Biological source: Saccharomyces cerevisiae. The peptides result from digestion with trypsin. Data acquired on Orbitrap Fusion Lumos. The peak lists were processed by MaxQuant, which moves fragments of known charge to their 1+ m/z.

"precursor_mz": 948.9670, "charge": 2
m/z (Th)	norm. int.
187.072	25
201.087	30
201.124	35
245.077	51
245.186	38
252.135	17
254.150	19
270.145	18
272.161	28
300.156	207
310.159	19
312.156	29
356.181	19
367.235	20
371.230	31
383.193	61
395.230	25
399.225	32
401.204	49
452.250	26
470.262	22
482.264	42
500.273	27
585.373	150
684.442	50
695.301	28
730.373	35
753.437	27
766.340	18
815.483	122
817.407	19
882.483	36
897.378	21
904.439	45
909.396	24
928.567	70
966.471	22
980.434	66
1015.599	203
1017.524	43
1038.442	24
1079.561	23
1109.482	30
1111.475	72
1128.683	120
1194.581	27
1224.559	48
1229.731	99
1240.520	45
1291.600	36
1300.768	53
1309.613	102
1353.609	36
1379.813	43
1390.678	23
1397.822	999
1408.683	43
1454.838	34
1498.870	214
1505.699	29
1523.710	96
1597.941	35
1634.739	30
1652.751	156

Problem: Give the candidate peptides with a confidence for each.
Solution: EGILMAVDHLDDVDEIL, high, 99%

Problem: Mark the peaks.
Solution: b2 (187.072); y2 (245.186); a3 (272.161); b3 (300.156); b4-H2O (395.230); b9 (966.471); b10 (1079.561); b11 (1194.581); b12-H2O (1291.600); b12 (1309.613); b13-H2O (1390.678); b13 (1408.683); b14-H2O (1505.699); b14 (1523.710); b15-H2O (1634.739); b15 (1652.751)

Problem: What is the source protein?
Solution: Acetyl-CoA carboxylase (ACC1, Q00955), residues 1174 to 1190.

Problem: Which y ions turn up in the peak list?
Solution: y2.